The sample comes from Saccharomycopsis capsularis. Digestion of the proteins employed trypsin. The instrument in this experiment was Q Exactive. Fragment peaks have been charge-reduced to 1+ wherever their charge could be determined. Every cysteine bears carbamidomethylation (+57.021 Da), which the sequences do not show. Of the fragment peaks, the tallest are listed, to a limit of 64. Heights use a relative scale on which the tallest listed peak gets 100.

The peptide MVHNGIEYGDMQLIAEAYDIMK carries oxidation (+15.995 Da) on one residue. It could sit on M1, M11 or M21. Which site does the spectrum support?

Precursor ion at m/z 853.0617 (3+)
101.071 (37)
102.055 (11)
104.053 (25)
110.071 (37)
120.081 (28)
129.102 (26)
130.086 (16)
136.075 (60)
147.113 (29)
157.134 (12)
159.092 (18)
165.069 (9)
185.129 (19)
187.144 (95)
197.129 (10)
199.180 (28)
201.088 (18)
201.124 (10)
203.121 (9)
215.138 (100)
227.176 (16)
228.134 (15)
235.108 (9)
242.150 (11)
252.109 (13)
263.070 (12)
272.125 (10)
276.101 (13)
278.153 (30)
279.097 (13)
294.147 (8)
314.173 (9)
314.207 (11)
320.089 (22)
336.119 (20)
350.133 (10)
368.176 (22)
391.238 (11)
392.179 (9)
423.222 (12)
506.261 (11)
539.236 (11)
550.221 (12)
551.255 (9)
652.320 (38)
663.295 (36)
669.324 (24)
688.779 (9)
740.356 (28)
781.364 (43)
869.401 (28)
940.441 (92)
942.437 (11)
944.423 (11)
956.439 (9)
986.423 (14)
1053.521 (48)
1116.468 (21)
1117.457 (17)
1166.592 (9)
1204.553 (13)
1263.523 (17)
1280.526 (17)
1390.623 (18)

The location is M11: MVHNGIEYGDM(+15.99)QLIAEAYDIMK. On the basis of b3+ at 368.176, b6+ at 652.320 and b7+ at 781.364, the site that fits is M11, not M1. It is M11, and not M21, that fits y2+ at 278.153, y8+ at 940.441 and y9+ at 1053.521.

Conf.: 99%
Annotated peaks:
101.071 → imm Q
102.055 → imm E
104.053 → imm M
110.071 → imm H
129.102 → y1-H2O+
130.086 → y1-NH3+
136.075 → imm Y
147.113 → y1+
157.134 → IA-CO internal
185.129 → IA internal
199.180 → LI-CO internal
201.088 → AE internal
203.121 → a2+
227.176 → LI internal
235.108 → AY internal
242.150 → QL internal
252.109 → HN internal
263.070 → DM(+15.99) internal
276.101 → M(+15.99)Q internal
278.153 → y2+
279.097 → YD internal
320.089 → GDM(+15.99) internal
336.119 → YGD internal
350.133 → EYG internal
368.176 → b3+
391.238 → y3+
392.179 → YDI internal
506.261 → y4+
539.236 → b5+
550.221 → b10-NH3++
652.320 → b6+
669.324 → y5+
740.356 → y6+
781.364 → b7+
869.401 → y7+
940.441 → y8+
944.423 → b8+
1053.521 → y9+
1116.468 → b10+
1166.592 → y10+
1204.553 → y21-H2O++
1263.523 → b11+